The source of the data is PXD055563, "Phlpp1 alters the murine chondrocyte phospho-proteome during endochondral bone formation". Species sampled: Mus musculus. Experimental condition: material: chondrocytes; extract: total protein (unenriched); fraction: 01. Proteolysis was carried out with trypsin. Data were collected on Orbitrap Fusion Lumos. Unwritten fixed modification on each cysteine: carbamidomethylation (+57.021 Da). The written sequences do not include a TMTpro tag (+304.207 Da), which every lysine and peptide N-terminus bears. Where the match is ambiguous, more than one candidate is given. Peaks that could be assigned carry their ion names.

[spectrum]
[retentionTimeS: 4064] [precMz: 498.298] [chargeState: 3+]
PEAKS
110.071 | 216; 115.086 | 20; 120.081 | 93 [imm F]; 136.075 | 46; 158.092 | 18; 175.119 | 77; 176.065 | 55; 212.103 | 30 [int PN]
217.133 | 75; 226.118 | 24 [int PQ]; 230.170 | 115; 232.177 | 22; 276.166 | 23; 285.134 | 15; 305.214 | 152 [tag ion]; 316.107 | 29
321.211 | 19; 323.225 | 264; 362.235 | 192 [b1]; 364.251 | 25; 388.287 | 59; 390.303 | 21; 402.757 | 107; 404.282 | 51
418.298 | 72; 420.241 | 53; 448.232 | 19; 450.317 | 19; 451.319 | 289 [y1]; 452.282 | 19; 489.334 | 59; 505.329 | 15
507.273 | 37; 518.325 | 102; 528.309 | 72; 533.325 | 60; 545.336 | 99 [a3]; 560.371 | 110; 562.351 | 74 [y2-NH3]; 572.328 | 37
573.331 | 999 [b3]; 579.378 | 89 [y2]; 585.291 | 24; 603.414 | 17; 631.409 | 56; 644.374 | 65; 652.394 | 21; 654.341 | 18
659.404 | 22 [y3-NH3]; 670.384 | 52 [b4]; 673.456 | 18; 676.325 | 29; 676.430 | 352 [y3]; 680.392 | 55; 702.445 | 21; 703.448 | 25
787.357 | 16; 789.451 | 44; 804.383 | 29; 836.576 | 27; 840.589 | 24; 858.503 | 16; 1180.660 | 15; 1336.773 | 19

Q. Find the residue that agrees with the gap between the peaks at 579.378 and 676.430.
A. Observed 97.052, residue mass 97.053, matched to proline (P).

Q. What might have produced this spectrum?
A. GPNPFPQK (99%)

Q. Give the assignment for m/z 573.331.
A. m/z 573.331 corresponds to b3, i.e. the first 3 residues (GPN), charge 1+.

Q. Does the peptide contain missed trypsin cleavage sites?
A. There are none.

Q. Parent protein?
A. E3 ubiquitin-protein ligase UBR2 (Ubr2, Q6WKZ8), residues 53 to 60.